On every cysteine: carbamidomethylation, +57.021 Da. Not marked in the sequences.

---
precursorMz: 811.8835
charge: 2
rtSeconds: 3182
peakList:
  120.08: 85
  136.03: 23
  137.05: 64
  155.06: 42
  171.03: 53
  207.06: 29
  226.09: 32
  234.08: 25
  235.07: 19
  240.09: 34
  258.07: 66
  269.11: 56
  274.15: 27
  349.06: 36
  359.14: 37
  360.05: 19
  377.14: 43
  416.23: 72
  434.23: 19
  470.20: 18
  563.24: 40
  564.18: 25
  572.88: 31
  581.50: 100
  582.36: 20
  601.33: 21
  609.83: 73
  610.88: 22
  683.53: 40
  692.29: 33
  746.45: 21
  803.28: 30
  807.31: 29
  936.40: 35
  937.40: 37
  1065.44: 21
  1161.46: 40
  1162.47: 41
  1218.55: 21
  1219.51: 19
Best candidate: IGSFGPQEDEFFNK[Label:13C(6)15N(2)], 0.99
Modifications: a heavy SILAC label on K14
Formula: C68[13C]6H103N15[15N]2O24
Monoisotopic mass: 1621.7504 Da
Intensity explained: 66%
Bond coverage: 11 of 13
Protein match: Acetyl-CoA carboxylase (ACC1, Q00955)
Position in protein: 1593-1606
Measured neutral mass: 1621.752 Da
Fragment annotation:
  155.06 y1
  269.11 y2
  416.23 y3
  563.24 y4
  692.29 y5
  807.31 y6
  936.40 y7
  1161.46 y9
  581.50 y9++
  1218.55 y10
  609.83 y10++
  683.53 y11++
  171.03 b2
  258.07 b3
  137.05 y1-H2O
  746.45 y13-H2O++
  240.09 b3-H2O
  377.14 a4
  434.23 a5
  120.08 Imm-F
  1219.51 y10 isotope

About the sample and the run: The specimen is from Saccharomyces cerevisiae. Recorded for this sample: material: chromatin fraction. Proteolysis: trypsin. Which instrument and fragmentation? Orbitrap Fusion and HCD. Fragment tolerance: 0.5 m/z.